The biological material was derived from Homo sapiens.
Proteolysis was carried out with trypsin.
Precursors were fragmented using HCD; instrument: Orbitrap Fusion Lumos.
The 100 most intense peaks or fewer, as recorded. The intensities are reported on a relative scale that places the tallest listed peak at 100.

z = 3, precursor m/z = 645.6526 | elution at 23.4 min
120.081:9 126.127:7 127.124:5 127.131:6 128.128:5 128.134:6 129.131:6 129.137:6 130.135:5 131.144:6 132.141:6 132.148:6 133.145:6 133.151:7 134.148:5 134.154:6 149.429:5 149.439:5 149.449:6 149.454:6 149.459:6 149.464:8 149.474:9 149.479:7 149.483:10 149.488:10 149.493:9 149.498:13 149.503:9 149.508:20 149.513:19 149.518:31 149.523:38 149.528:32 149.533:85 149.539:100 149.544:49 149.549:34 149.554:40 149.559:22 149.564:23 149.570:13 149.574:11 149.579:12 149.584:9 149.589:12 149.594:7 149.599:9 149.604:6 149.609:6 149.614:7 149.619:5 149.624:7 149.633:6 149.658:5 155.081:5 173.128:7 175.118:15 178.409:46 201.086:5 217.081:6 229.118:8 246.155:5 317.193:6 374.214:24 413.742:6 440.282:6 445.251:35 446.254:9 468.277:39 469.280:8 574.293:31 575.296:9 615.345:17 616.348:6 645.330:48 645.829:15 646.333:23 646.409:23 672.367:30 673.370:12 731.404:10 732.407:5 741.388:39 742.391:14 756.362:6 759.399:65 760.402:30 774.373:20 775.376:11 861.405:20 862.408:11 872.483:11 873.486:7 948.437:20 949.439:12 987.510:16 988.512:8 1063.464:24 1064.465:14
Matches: {"(tmtpro)-YFGSIDSSEAEAGAAR": 0.99}
Chemical formula: C77[13C]7H128N20[15N]2O30
Precursor error: +0.9 ppm
Bonds covered: 14 of 15
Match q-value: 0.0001
Source protein: Period circadian protein homolog 1 (PER1, O15534)
Protein positions: 1097-1112
Order not fixed by the main ion series: E9-A10
Matched peaks:
b4	759.399
b4-H2O	741.388
b1	468.277
y5	445.251
y6	574.293
b4 iso1	760.402
b3	672.367
y11	1063.464
y4	374.214
y8	774.373
y9	861.405
y10	948.437
b2	615.345
b6	987.510
y1	175.118
b4-H2O iso1	742.391
y11 iso1	1064.465
b3 iso1	673.370
y10 iso1	949.439
b5	872.483
y9 iso1	862.408
y8 iso1	775.376
a4	731.404
y5 iso1	446.254
y6 iso1	575.296
imm. F	120.081
b1 iso1	469.280
b6 iso1	988.512
b5 iso1	873.486
reporter ion	126.127
reporter ion	133.151
reporter ion	134.154
reporter ion	133.145
reporter ion	127.131
b2 iso1	616.348
reporter ion	128.134
reporter ion	132.148
reporter ion	129.131
reporter ion	131.144
y8-H2O	756.362
reporter ion	132.141
reporter ion	129.137
a1	440.282
y3	317.193
reporter ion	130.135
reporter ion	127.124
a4 iso1	732.407
y2	246.155
reporter ion	128.128
reporter ion	134.148